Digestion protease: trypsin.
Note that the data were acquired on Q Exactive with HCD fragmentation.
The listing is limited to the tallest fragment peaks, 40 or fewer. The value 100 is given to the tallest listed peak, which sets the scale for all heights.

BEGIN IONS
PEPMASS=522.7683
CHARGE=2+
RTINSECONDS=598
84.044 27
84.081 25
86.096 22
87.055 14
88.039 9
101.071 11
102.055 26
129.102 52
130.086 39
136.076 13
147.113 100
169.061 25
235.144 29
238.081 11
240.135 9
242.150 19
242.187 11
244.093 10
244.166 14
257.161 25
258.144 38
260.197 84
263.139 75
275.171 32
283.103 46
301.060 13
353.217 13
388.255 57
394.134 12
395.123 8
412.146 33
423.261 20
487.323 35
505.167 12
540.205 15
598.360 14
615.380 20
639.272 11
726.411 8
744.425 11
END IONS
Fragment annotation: 147.113 y1 +K; 275.171 y2 +Q; 388.255 y3 +L; 487.323 y4 +V; 244.166 y4^2+; 615.380 y5 +Q; 744.425 y6 +E; 129.102 y1-H2O; 130.086 y1-NH3; 257.161 y2-H2O; 258.144 y2-NH3; 598.360 y5-NH3; 726.411 y6-H2O; 169.061 b2-H2O; 283.103 b3-H2O; 412.146 b4-H2O; 540.205 b5-H2O; 639.272 b6-H2O; 102.055 a1; 242.150 internal-LQ; 244.093 internal-NE; 84.044 imm(E-H2O); 84.081 imm(K-NH3); 86.096 imm(L/I); 87.055 imm(N); 101.071 imm(Q)
Peptide matches:
  EGNEQVLQK, 99%
Modifications: none; Elemental formula: C43H73N13O17; Precursor error: -2.6 ppm; Matched intensity: 70%